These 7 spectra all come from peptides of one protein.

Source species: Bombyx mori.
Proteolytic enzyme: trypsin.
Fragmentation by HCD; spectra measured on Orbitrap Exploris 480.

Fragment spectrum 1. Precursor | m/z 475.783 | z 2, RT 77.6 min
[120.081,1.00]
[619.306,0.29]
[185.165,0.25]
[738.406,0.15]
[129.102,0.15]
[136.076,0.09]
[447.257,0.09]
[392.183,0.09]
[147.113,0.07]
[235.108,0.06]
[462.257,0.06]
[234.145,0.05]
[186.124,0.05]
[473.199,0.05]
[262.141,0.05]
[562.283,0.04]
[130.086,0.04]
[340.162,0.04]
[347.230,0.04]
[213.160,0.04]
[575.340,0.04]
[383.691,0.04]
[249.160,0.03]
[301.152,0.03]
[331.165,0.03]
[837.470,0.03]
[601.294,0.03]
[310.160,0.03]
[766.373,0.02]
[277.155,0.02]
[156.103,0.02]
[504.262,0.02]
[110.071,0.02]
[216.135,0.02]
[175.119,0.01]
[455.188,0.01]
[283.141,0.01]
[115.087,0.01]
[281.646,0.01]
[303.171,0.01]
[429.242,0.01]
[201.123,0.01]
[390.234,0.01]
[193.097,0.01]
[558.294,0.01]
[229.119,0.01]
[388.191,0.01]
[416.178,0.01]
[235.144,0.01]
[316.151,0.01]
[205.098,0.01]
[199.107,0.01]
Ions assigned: 147.11 y1; 234.15 y2; 347.23 y3; 462.26 y4; 575.34 y5; 738.41 y6; 837.47 y7; 213.16 b2; 129.10 y1-H2O; 130.09 y1-NH3; 216.14 y2-H2O; 185.17 a2; 316.15 internal DLS; 392.18 internal YID; 136.08 imm Y
Top hit: LVYIDLSK (99%)

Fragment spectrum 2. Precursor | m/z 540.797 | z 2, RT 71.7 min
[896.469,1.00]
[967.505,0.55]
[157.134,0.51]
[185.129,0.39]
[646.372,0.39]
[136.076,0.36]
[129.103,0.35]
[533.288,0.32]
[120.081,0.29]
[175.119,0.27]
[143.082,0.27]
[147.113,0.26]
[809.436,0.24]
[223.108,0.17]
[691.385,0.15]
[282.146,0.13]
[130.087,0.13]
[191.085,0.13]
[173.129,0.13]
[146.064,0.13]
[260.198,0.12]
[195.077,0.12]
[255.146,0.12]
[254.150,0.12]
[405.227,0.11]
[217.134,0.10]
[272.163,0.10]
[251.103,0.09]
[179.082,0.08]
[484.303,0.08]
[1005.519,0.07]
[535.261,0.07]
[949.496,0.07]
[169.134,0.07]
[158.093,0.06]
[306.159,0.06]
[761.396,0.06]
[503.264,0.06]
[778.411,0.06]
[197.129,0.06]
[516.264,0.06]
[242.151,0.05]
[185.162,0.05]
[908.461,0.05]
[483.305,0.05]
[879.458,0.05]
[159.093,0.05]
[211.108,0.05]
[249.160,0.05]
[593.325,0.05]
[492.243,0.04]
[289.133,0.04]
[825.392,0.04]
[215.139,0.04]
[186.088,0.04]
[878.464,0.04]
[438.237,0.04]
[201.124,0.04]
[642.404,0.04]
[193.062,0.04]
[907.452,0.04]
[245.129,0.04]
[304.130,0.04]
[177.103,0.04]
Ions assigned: 175.12 y1; 306.16 y2; 405.23 y3; 533.29 y4; 646.37 y5; 809.44 y6; 896.47 y7; 967.51 y8; 185.13 b2; 272.16 b3; 158.09 y1-NH3; 289.13 y2-NH3; 516.26 y4-NH3; 878.46 y7-H2O; 949.50 y8-H2O; 254.15 b3-H2O; 157.13 a2; 223.11 internal SY-CO; 242.15 internal IQ; 251.10 internal SY; 492.24 internal SYIQ; 136.08 imm Y
Top hit: IASYIQVMR (99%)

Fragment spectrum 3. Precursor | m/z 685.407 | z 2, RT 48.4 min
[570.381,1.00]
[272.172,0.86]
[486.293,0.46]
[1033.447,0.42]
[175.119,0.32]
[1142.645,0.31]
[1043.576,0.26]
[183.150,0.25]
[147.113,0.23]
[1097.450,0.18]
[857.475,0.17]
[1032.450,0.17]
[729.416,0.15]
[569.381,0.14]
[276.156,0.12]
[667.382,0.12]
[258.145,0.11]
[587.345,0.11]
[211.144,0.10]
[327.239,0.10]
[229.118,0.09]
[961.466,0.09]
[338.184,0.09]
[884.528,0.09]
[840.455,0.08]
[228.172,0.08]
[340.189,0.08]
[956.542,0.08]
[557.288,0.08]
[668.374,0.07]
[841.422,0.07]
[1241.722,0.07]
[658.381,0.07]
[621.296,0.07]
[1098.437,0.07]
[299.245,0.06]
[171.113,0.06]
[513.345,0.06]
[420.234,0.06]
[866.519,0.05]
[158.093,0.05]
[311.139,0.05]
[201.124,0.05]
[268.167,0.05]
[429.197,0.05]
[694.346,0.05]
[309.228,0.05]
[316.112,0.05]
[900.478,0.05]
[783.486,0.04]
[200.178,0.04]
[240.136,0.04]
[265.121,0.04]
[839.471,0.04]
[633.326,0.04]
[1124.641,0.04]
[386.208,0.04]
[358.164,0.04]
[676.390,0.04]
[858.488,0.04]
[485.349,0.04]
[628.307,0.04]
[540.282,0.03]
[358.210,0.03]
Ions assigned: 147.11 y1; 276.16 y2; 486.29 y4; 587.35 y5; 658.38 y6; 729.42 y7; 857.48 y8; 956.54 y9; 1043.58 y10; 1142.65 y11; 1241.72 y12; 228.17 b2; 327.24 b3; 513.35 b5; 783.49 b8; 884.53 b9; 258.15 y2-H2O; 839.47 y8-H2O; 840.46 y8-NH3; 420.23 y8-H2O 2+; 1124.64 y11-H2O; 211.14 b2-NH3; 309.23 b3-H2O; 866.52 b9-H2O; 200.18 a2; 299.25 a3; 485.35 a5; 340.19 internal PLE; 386.21 internal SVQA
Top hit: KVVSVQAATPLEK (99%)

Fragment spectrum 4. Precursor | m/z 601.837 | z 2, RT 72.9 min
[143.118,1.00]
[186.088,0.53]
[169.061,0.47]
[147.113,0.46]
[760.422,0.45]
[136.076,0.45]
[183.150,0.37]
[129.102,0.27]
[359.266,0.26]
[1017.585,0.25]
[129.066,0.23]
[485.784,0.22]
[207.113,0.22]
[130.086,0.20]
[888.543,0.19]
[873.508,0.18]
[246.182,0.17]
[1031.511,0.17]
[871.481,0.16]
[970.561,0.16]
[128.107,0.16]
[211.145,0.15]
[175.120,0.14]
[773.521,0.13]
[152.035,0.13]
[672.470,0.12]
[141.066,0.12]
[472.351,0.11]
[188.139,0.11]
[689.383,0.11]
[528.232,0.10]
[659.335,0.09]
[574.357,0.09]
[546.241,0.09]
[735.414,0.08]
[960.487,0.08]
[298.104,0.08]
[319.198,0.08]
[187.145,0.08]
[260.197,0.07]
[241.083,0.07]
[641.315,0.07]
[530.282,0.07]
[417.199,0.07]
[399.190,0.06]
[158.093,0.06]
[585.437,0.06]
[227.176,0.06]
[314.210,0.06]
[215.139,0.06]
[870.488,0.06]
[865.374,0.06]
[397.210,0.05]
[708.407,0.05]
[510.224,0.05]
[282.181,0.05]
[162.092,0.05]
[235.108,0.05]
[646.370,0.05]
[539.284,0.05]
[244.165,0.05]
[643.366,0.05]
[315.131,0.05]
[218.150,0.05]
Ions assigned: 147.11 y1; 246.18 y2; 359.27 y3; 472.35 y4; 585.44 y5; 672.47 y6; 773.52 y7; 888.54 y8; 1017.59 y9; 186.09 b2; 315.13 b3; 129.10 y1-H2O; 130.09 y1-NH3; 169.06 b2-NH3; 298.10 b3-NH3; 158.09 a2; 314.21 internal SLI; 417.20 internal DTSL
Top hit: GQEDTSLILVK (99%)

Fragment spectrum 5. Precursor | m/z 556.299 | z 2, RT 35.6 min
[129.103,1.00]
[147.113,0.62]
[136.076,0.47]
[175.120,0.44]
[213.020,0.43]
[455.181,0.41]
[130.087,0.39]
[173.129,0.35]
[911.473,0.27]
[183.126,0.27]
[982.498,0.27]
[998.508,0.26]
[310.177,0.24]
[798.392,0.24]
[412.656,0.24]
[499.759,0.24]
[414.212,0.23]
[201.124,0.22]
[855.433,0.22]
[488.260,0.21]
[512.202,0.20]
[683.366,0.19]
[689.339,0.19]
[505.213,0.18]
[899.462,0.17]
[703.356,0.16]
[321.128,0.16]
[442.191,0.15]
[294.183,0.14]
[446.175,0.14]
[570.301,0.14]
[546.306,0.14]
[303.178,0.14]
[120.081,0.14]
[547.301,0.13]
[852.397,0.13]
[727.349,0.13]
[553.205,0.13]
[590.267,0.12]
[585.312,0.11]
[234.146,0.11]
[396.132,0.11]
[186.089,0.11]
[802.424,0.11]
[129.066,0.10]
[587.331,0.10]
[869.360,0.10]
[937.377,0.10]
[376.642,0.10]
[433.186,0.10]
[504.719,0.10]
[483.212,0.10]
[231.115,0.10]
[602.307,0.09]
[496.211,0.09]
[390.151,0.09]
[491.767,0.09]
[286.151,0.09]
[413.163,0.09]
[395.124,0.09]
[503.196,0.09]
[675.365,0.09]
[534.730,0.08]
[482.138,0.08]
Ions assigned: 147.11 y1; 310.18 y2; 546.31 y4; 683.37 y5; 798.39 y6; 911.47 y7; 998.51 y8; 499.76 y8 2+; 201.12 b2; 703.36 b6; 802.42 b7; 129.10 y1-H2O; 130.09 y1-NH3; 173.13 a2; 390.15 internal DHH; 136.08 imm Y
Top hit: ISIDHHVYK (99%)

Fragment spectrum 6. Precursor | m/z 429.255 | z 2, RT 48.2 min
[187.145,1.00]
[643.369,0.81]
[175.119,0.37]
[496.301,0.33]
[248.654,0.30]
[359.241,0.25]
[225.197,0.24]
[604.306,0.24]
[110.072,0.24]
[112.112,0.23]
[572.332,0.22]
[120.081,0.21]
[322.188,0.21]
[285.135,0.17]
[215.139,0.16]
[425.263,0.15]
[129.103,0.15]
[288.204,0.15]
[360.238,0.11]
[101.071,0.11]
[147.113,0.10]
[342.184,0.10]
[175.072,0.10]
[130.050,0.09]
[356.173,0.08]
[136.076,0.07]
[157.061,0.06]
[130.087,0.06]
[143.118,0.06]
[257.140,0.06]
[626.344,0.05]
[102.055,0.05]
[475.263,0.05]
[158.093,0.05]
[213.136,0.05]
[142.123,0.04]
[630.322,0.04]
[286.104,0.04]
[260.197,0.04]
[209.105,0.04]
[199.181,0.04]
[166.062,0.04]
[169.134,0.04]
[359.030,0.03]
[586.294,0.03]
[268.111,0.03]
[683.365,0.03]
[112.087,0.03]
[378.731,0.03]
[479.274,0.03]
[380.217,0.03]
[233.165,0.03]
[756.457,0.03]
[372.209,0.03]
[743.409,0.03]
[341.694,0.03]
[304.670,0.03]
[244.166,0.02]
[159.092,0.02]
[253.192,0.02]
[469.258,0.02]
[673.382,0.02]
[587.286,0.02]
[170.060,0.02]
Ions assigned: 175.12 y1; 288.20 y2; 359.24 y3; 496.30 y4; 248.65 y4 2+; 643.37 y5; 322.19 y5 2+; 756.46 y6; 378.73 y6 2+; 215.14 b2; 158.09 y1-NH3; 479.27 y4-NH3; 626.34 y5-NH3; 187.15 a2; 209.11 internal HA; 257.14 internal FH-CO; 285.14 internal FH; 356.17 internal FHA; 469.26 internal IFHA; 110.07 imm H; 112.09 imm R-NH3; 120.08 imm F
Top hit: TIFHALR (99%)

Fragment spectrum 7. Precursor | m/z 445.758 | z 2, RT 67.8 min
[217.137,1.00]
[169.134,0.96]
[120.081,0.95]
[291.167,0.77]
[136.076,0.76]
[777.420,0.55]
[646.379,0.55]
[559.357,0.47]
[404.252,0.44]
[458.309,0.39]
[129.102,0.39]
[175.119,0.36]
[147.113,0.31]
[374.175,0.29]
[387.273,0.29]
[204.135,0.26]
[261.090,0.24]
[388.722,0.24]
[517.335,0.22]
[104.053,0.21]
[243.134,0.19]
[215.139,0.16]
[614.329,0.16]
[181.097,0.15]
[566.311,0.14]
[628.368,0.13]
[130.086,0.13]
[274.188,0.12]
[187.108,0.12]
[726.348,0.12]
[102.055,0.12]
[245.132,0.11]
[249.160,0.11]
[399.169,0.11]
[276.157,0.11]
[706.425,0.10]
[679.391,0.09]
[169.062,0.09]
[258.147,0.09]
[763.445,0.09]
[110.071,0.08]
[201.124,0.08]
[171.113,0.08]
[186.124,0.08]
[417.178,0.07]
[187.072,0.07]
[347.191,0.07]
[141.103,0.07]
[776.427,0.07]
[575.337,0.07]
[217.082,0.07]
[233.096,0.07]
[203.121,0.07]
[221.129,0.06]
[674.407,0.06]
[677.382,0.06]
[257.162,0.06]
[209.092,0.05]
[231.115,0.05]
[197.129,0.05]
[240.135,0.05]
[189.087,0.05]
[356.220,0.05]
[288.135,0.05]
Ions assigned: 147.11 y1; 204.14 y2; 291.17 y3; 404.25 y4; 517.34 y5; 646.38 y6; 777.42 y7; 245.13 b2; 374.18 b3; 129.10 y1-H2O; 130.09 y1-NH3; 186.12 y2-H2O; 187.11 y2-NH3; 628.37 y6-H2O; 217.14 a2; 240.14 internal LSG-H2O; 258.15 internal LSG; 356.22 internal EIL; 102.06 imm E; 104.05 imm M
Top hit: IMEILSGK (90%)
Probably mixed in: EGFTALVR/2 at m/z 446.75, with 175.12 y1; 187.07 b2; 274.19 y2; 387.27 y3; 458.31 y4; 559.36 y5; 706.43 y6; 763.45 y7

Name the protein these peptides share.
Vitellogenin domain-containing protein (101743290, A0A8R2M810).